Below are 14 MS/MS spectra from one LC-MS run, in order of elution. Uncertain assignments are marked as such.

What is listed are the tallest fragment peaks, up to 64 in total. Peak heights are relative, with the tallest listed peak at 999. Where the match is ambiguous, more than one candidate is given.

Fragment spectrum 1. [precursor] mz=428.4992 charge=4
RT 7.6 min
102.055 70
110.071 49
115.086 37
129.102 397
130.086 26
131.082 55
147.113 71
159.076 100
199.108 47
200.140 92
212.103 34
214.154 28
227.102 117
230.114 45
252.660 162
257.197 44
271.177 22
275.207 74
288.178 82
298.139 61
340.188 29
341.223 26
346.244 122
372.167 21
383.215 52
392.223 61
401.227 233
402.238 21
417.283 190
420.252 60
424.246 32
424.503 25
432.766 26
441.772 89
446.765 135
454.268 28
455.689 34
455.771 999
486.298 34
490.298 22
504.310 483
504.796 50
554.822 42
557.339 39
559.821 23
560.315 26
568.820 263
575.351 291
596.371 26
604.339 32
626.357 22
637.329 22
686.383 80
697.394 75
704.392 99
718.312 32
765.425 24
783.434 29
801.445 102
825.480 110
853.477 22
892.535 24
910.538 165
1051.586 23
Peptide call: unassigned
Observed mass: 1709.968 Da

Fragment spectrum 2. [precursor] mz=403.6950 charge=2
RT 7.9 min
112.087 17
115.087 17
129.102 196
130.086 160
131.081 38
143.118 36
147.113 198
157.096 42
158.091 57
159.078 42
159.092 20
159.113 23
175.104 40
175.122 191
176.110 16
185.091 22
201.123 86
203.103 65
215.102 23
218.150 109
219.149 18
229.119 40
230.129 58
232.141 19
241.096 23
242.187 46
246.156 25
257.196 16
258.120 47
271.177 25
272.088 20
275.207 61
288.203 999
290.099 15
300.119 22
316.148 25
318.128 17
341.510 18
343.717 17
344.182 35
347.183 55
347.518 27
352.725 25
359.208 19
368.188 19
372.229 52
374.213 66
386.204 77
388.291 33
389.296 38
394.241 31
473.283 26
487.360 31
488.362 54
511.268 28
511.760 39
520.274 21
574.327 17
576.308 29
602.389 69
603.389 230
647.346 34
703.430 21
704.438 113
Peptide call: ECTVQAR
P(correct): 80%
Observed mass: 805.375 Da
Labelled peaks: 175.122 is y1 | 374.213 is y3 | 158.091 is y1-NH3 | 473.283 is y4 | 246.156 is y2 | 574.327 is y5 | 112.087 is R-NH3 immonium
Probably mixed in: TTDVLKK, charge 2, m/z 402.75; its peaks: 147.113 is y1 | 203.103 is b2 | 275.207 is y2 | 318.128 is b3 | 388.291 is y3 | 487.360 is y4 | 602.389 is y5 | 703.430 is y6

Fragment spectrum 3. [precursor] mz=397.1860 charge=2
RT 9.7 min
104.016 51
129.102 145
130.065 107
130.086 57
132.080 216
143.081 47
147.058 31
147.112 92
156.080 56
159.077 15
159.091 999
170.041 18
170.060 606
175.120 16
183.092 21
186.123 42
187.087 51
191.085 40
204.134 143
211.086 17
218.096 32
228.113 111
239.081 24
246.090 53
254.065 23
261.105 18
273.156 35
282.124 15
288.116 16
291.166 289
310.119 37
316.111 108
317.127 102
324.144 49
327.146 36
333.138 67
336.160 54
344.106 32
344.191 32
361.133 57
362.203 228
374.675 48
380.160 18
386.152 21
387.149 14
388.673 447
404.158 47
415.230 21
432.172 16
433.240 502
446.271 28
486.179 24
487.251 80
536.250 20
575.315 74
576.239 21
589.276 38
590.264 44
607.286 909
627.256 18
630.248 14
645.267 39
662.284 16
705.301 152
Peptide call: none found
Observed mass: 792.357 Da

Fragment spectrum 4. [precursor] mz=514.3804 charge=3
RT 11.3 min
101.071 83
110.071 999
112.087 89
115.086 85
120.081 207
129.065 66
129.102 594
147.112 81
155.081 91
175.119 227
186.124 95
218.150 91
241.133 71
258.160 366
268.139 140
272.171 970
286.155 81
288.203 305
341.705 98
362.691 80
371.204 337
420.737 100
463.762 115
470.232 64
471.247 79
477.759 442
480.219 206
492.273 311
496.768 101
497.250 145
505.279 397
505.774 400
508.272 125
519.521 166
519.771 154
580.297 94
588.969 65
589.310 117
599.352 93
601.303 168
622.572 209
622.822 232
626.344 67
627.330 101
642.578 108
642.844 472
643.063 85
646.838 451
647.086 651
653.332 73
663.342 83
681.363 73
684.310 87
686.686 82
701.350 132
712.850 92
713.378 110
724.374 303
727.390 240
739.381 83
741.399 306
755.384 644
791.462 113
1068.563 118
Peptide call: no reliable match
Observed mass: 1540.119 Da

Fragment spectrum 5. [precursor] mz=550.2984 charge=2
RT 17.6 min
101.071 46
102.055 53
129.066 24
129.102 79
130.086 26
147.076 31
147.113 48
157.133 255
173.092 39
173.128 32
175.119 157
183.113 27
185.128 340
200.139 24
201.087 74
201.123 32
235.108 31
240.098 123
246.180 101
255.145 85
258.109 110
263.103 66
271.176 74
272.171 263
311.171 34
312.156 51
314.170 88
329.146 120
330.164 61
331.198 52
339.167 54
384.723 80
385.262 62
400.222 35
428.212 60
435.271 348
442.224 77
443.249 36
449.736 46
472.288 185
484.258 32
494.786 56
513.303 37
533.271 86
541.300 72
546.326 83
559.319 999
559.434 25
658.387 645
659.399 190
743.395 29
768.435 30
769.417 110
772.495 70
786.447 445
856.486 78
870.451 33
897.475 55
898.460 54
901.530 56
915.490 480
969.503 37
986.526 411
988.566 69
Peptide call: unknown
Observed mass: 1098.582 Da
Seems to contain ions of: IAEQVSSIPR, charge 2, m/z 550.31; its peaks: 175.119 is y1 | 185.128 is b2 | 272.171 is y2 | 314.170 is b3 | 472.288 is y4 | 541.300 is b5 | 559.319 is y5 | 658.387 is y6 | 786.447 is y7 | 915.490 is y8 | 986.526 is y9

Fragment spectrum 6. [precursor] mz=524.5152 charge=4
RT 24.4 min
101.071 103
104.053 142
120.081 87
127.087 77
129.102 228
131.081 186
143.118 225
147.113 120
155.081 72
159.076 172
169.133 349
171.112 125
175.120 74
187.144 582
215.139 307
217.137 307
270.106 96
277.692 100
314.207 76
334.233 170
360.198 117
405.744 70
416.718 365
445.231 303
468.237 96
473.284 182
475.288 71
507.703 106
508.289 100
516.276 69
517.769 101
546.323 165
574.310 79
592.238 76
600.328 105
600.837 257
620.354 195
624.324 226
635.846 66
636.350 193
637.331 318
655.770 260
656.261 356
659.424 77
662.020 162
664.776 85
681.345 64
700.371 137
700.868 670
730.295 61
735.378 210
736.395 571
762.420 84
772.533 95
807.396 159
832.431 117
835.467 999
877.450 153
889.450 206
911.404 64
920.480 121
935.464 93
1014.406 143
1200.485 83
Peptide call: MIKGEGQGM[+15.9949]LVLDKDMSAR
P(correct): 80%
Next best: M[+15.9949]IKGEGQGMLVLDKDMSAR (10%)
The fragments leave the site open.
Observed mass: 2094.032 Da
Labelled peaks, taking the likeliest candidate: 637.331 is b12^2 | 217.137 is a2 | 807.396 is b15-H2O^2 | 104.053 is M immonium | 101.071 is Q immonium | 517.769 is y9^2 | 468.237 is y8^2 | 935.464 is y8 | 574.310 is y10^2 | 175.120 is y1
Probably mixed in: SAGPDFLNAR, charge 2, m/z 524.26; its peaks: 159.076 is b2 | 360.198 is y3 | 473.284 is y4 | 620.354 is y5 | 735.378 is y6 | 832.431 is y7 | 889.450 is y8

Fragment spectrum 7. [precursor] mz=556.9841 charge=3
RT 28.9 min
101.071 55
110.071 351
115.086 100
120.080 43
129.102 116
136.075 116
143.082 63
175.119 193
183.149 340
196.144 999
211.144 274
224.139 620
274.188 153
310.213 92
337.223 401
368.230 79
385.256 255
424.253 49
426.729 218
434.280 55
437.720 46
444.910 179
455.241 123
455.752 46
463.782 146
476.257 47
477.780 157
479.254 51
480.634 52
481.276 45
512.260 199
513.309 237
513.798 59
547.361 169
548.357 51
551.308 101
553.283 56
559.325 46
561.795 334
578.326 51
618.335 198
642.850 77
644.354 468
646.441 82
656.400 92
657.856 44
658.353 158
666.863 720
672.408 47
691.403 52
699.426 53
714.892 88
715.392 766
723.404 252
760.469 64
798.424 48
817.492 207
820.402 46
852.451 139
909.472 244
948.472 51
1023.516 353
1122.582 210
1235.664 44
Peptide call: LKLYKGNVMYAGRR
P(correct): 30%
Observed mass: 1667.930 Da
Labelled peaks: 1023.516 is y9 | 426.729 is y7^2 | 817.492 is b7 | 512.260 is y9^2 | 175.119 is y1 | 852.451 is y7 | 136.075 is Y immonium | 551.308 is prec-NH3^3

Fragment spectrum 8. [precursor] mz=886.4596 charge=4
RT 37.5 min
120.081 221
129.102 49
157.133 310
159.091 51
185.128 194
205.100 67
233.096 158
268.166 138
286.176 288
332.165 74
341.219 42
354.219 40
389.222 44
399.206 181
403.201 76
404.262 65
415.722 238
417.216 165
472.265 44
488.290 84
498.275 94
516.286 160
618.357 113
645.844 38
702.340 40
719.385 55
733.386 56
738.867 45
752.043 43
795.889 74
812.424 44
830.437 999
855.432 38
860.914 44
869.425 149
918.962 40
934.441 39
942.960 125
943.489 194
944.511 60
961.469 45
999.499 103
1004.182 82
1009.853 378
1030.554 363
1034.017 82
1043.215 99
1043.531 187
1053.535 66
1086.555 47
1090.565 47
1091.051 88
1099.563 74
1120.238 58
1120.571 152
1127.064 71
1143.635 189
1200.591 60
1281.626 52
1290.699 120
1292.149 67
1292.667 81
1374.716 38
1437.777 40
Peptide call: ALTMVPAGKIHDKEEANWNFFLSLPDVDRTK
P(correct): 90%
Precursor error: +1.8 ppm; Intensity explained: 73%; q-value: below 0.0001; Observed mass: 3541.809 Da
Labelled peaks: 830.437 is y7 | 1009.853 is y26^3 | 1030.554 is y9 | 157.133 is a2 | 286.176 is b3 | 415.722 is y7^2 | 120.081 is F immonium | 185.128 is b2 | 1143.635 is y10 | 399.206 is b4-H2O | 417.216 is b4 | 516.286 is b5 | 233.096 is internal TM | 1120.571 is y29^3 iso1 | 268.166 is b3-H2O | 1290.699 is y11 | 618.357 is y5 | 498.275 is b5-H2O | 488.290 is a5 | 332.165 is internal TMV | 1127.064 is b20^2 | 1292.149 is b23-NH3^2 | 205.100 is internal TM-CO | 1053.535 is b19^2 | 404.262 is y3 | 1200.591 is b21^2 | 1120.238 is y29^3 | 733.386 is y6 | 719.385 is y12^2 | 159.091 is W immonium | 129.102 is y1-H2O | 1086.555 is y28^3 | 812.424 is y7-H2O | 472.265 is y8^2 | 389.222 is a4 | 1437.777 is y12

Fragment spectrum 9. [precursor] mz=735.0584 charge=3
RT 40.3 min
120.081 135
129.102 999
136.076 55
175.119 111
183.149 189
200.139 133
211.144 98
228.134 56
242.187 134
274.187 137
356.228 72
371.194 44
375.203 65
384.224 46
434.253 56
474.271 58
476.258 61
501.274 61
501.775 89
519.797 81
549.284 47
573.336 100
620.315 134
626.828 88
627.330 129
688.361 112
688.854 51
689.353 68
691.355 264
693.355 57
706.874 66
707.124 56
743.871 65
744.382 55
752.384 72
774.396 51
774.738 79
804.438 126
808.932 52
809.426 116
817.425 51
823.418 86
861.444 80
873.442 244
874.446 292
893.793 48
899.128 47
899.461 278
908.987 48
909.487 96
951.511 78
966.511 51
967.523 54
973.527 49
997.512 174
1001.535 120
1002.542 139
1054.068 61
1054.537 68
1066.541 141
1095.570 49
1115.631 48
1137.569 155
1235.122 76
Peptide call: unknown
Observed mass: 2202.153 Da

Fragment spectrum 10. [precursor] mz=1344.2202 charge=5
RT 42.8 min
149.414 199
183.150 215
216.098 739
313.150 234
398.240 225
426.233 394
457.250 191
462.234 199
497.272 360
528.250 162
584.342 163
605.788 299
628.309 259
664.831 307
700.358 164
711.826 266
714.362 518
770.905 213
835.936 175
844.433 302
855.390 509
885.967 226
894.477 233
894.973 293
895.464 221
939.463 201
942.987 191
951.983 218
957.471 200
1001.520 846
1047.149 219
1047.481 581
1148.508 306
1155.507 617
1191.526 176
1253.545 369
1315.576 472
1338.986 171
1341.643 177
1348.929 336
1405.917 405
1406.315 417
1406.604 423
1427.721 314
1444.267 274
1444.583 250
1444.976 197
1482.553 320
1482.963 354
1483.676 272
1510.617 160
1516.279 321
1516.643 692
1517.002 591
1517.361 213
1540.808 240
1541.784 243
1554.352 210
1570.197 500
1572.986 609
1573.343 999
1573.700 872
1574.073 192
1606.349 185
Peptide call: no confident match
Observed mass: 6716.065 Da

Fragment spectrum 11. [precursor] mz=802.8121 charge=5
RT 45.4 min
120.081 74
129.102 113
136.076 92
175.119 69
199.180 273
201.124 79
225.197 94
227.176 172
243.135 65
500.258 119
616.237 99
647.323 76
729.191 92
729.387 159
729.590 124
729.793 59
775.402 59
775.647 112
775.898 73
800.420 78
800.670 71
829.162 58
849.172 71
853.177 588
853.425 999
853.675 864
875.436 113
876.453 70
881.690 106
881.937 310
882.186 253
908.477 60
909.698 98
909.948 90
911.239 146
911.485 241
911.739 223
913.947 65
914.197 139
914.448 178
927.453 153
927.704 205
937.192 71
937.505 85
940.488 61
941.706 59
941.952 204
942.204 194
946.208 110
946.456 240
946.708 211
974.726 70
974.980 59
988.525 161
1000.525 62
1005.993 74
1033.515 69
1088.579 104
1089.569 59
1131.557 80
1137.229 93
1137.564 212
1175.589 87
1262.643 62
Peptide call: QQAPSTIGYADGKYVLPPLPYAYDALEPMLDEKTVR
P(correct): 60%
Observed mass: 4009.024 Da
Labelled peaks: 946.456 is b9 | 729.387 is y6-H2O | 1088.579 is y9 | 136.076 is Y immonium | 1005.993 is y17^2 | 175.119 is y1 | 1000.525 is b19^2

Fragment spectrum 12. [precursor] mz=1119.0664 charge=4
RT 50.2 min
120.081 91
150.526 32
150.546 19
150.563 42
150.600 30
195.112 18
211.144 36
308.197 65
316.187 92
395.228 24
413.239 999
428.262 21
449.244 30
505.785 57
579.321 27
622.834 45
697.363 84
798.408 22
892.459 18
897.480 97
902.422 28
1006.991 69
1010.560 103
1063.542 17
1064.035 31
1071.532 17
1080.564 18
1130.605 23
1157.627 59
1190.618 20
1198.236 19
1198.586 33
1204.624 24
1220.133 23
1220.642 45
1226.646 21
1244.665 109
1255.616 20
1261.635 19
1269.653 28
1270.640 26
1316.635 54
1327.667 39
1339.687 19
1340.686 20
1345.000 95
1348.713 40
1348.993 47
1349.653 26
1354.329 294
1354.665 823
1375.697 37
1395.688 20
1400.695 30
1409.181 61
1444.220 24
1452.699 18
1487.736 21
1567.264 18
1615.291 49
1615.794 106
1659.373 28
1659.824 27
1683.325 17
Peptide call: no confident match
Observed mass: 4472.236 Da

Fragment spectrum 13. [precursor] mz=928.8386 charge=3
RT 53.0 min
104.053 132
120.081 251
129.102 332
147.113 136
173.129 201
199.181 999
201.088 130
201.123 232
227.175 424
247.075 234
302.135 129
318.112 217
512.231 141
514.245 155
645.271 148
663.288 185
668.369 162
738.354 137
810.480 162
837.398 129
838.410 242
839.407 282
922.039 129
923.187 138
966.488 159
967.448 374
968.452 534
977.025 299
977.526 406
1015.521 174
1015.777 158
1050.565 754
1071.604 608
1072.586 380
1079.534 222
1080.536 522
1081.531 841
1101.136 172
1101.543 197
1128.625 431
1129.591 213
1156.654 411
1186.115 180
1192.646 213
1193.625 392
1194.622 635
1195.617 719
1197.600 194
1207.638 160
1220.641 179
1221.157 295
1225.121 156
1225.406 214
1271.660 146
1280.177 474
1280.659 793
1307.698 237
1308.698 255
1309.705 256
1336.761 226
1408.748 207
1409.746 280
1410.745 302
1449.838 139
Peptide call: unidentified
Observed mass: 2783.494 Da

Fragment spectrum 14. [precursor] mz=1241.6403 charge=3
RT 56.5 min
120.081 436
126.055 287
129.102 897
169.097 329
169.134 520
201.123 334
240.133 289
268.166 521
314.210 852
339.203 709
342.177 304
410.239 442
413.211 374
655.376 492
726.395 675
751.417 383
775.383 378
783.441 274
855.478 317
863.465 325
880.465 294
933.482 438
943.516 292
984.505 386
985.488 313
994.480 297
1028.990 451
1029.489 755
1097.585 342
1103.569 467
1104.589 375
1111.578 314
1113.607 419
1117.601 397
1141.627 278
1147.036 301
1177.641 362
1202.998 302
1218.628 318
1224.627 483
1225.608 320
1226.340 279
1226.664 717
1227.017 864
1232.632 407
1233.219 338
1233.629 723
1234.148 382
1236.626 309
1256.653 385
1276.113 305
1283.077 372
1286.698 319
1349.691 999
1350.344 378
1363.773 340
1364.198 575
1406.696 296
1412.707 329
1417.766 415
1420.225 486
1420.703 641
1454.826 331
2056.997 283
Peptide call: unassigned
Observed mass: 3721.899 Da

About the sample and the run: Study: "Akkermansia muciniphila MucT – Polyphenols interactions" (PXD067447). Source species: Akkermansia muciniphila ATCC BAA-835. The sample: strain: MucT (ATCC BAA-835); material: cells; medium: basal medium; treatment: vehicle control; time: 21 h. Proteins were cut into peptides with trypsin. Spectra were recorded on Orbitrap Exploris 480 using HCD fragmentation.